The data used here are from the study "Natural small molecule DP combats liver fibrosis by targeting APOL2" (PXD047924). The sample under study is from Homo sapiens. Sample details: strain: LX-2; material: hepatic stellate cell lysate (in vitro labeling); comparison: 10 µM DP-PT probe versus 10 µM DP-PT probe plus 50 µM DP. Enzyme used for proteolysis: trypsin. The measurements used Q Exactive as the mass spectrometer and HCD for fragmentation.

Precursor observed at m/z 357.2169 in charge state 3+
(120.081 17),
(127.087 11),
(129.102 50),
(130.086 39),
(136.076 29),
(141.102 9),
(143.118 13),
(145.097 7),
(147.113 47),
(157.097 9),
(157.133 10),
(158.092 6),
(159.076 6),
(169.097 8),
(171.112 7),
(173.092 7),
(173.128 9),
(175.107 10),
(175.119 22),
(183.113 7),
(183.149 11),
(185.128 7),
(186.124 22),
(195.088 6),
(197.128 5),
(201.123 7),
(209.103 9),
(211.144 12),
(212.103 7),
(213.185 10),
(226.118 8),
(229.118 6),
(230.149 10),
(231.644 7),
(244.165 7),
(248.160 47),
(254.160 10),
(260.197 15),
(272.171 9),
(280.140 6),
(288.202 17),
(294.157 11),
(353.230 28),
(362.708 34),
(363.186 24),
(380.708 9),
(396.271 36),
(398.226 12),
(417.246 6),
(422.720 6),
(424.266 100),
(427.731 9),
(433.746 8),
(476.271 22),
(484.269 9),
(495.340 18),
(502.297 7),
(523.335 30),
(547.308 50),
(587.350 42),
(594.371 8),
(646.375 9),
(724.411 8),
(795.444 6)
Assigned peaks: 147.113 = y1; 248.160 = y2; 363.186 = y3; 476.271 = y4; 547.308 = y5; 646.375 = y6; 254.160 = b2; 353.230 = b3; 424.266 = b4; 523.335 = b5; 594.371 = b6; 129.102 = y1-H2O; 130.086 = y1-NH3; 230.149 = y2-H2O; 173.092 = y3-H2O^2+; 396.271 = a4; 495.340 = a5; 143.118 = internal VA-CO; 157.133 = internal AL-CO; 171.112 = internal VA; 185.128 = internal AL; 197.128 = internal PV; 201.123 = internal LD-CO; 229.118 = internal LD
Likeliest peptide: RPVAVALDTK (99%)
Mods: none
Calculated monoisotopic mass: 1068.6291 Da
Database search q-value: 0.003
Protein: Pyruvate kinase PKM (PKM, P14618)
Protein positions: 106-115
Specificity: one end was not made by the enzyme
Residues the ladder does not order: R1-P2